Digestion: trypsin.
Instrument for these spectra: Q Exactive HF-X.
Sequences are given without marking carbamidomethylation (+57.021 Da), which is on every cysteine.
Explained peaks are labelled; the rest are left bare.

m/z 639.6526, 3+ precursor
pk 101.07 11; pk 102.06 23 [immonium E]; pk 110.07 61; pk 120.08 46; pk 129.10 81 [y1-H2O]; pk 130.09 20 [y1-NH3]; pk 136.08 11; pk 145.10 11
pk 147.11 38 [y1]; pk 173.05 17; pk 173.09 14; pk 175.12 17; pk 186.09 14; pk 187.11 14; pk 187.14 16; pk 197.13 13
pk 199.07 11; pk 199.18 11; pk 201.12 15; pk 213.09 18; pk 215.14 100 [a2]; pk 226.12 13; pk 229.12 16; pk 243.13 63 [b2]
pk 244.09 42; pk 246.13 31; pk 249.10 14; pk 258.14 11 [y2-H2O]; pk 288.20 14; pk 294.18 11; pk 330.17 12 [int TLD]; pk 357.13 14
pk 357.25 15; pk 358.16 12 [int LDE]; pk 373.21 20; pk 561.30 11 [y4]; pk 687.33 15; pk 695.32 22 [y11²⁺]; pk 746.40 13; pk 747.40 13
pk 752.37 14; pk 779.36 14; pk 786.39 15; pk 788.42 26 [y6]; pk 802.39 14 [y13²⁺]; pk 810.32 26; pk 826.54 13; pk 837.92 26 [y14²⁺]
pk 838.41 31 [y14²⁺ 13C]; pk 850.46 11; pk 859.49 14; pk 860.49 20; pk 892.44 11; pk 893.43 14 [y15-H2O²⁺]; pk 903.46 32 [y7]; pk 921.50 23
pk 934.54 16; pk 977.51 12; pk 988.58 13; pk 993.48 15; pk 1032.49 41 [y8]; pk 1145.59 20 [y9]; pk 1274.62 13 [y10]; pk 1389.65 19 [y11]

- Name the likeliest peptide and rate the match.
  LEATLDELEDNLEREK - confident, 99%